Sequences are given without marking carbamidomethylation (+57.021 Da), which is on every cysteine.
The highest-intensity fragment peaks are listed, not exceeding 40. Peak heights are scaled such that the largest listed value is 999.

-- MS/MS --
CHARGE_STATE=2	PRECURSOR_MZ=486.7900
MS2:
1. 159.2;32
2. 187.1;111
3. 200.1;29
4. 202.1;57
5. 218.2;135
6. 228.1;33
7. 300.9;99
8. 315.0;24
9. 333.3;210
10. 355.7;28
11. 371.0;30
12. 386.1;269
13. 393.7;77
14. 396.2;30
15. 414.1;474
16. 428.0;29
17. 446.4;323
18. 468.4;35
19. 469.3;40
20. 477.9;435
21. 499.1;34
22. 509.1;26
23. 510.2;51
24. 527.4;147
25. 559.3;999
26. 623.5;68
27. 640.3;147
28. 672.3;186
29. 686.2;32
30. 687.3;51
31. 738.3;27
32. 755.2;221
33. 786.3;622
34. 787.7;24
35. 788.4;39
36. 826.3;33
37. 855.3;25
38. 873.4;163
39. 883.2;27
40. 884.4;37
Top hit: VSNIIIDAK [0.99]
Modified residues: none | Calculated mass: 971.5651 Da | Mass error: +0.3 ppm | Backbone bonds with an ion: 8 of 8 | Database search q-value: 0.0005 | Organism: Oryza sativa | Measured neutral mass: 971.565 Da | Residues the ladder does not order: none
Interpreted peaks: a_2 at 159.2 | b_2 at 187.1 | y_2-H2O at 200.1 | y_2 at 218.2 | b_3 at 300.9 | y_3-H2O at 315.0 | y_3 at 333.3 | a_4 at 386.1 | y_7²⁺ at 393.7 | b_4-H2O at 396.2 | b_4 at 414.1 | y_4 at 446.4 | parent-H2O²⁺ at 477.9 | b_5-H2O at 509.1 | b_5-NH3 at 510.2 | b_5 at 527.4 | y_5 at 559.3 | b_6 at 640.3 | y_6 at 672.3 | b_7-NH3 at 738.3 | b_7 at 755.2 | y_7 at 786.3 | b_8 at 826.3 | y_8-H2O at 855.3 | y_8 at 873.4

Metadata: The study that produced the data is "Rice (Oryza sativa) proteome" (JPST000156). The sample was obtained from Oryza sativa. Recorded for this sample: material: undifferentiated cultured cells; extract: tryptic digest; fraction: SCX fraction 1. enzyme=trypsin. Spectra from LTQ Orbitrap. MS2 resolution: low (0.5 m/z tolerance).